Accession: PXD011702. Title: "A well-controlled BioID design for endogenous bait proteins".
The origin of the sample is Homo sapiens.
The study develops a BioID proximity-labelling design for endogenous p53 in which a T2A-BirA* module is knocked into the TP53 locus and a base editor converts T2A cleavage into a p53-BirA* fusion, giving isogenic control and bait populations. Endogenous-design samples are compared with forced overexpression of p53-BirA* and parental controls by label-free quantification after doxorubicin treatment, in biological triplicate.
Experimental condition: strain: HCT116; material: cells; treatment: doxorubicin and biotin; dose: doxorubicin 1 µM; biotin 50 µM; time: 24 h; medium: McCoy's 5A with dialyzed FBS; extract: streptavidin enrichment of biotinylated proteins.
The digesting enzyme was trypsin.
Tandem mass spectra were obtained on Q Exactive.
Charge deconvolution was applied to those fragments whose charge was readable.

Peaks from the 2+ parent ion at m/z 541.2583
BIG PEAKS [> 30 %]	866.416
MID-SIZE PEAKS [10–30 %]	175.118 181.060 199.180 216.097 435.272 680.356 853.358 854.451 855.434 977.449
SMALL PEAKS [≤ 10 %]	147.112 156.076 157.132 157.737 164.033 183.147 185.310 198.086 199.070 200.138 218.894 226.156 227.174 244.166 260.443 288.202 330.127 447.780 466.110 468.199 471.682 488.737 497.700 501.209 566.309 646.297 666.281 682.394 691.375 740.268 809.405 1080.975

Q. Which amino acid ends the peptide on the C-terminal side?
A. Arginine, i.e. R.

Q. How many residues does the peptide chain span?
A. The peptide has 9 residues.

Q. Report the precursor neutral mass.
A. (m/z − 1.00728) × 2 = 1080.502 Da.

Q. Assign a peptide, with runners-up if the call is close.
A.
#1 SQGENMFLR - very strong

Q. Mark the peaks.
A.
y7+ 866.416
y5+ 680.356
b2+ 216.097
y1+ 175.118
y8-NH3+ 977.449
y3+ 435.272
b2-NH3+ 199.070
y6+ 809.405
y8-H2O++ 488.737
y4+ 566.309
y2+ 288.202
b2-H2O+ 198.086

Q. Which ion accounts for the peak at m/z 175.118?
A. The identity of the m/z 175.118 peak is y1+: the last residue (R), charge 1+.

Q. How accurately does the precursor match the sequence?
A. Compared with the calculated m/z (541.2584), the error amounts to -0.2 ppm.